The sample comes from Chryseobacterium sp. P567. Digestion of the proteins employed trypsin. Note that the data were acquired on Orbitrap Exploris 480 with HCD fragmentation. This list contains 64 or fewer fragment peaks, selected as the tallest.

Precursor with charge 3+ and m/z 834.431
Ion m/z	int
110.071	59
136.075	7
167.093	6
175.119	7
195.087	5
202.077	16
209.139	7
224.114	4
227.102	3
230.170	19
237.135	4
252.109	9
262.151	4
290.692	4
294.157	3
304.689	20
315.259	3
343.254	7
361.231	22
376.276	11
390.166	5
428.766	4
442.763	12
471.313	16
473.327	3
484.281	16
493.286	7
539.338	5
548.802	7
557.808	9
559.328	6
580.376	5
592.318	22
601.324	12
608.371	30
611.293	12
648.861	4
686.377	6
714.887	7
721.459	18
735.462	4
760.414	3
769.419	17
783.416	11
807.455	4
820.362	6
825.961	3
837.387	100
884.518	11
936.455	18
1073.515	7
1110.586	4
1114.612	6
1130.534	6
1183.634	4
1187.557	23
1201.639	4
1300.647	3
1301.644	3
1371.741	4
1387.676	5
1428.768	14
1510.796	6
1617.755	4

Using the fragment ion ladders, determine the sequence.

Converting the precursor at m/z 834.431 (3+) to neutral mass gives 2500.271 Da.

y series, C-terminal end first, starting from the mass of water plus a proton (19.018):
y1 175.119: +156.101 = R
y2 262.151: +87.032 = S
y4 611.293: +349.142 = tentatively W + Y, order unknown
y6 837.387: +226.094 = tentatively E + P, order unknown
y7 936.455: +99.068 = V
y8 1073.515: +137.060 = H
y9 1130.534: +57.019 = G
y10 1187.557: +57.023 = G
y11 1300.647: +113.090 = L/I
y12 1387.676: +87.029 = S
y14 1617.755: +230.079 = tentatively E + T, order unknown
Spacing between the final y ion and MH+: 883.52 = residues not identified by this step

b ladder, read from the N-terminal end, beginning with a proton (1.007):
b1 343.254: +342.247 = L/I with the terminal +229.16
b2 471.313: +128.059 = Q
b3 608.371: +137.058 = H
b4 721.459: +113.088 = L/I
b5 884.518: +163.059 = Y
b7 1114.612: +230.094 = tentatively E + T, or M + V, order unknown
b8 1201.639: +87.027 = S
b10 1371.741: +170.102 = tentatively A + V, or G + L/I, order unknown
b11 1428.768: +57.027 = G

That gives (tmt)-LQHLY[230.094 Da]SLGGHV[226.094 Da][349.142 Da]SR; these steps do not settle the rest. Leu and Ile weigh the same, so both are written L.

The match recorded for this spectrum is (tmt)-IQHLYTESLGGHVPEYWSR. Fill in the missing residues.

TE weighs 230.090, for the gap of 230.094.
PE weighs 226.095, for the gap of 226.094.
YW weighs 349.143, for the gap of 349.142.
Its calculated mass is 2500.270 Da, and the precursor gives 2500.271.

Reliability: 0.99
Assignments:
immonium H	110.071
immonium Y	136.075
int. GH-28	167.093
y1	175.119
int. GH	195.087
int. HV-28	209.139
int. PE	227.102
tag ion	230.170
int. HV	237.135
int. GGH	252.109
y2	262.151
int. GHV	294.157
b3^2+	304.689
a1	315.259
b1	343.254
b4^2+	361.231
int. PEY	390.166
b5^2+	442.763
b2	471.313
b6-18^2+	484.281
b6^2+	493.286
b7-18^2+	548.802
b7^2+	557.808
a3	580.376
b8-18^2+	592.318
b8^2+	601.324
b3	608.371
y4	611.293
b9-18^2+	648.861
b10^2+	686.377
b11^2+	714.887
b4	721.459
b12^2+	783.416
y6-17	820.362
y6	837.387
b5	884.518
y7	936.455
y8	1073.515
b7	1114.612
y9	1130.534
b8-18	1183.634
y10	1187.557
b8	1201.639
y11	1300.647
y11 iso1	1301.644
b10	1371.741
y12	1387.676
b11	1428.768
y14	1617.755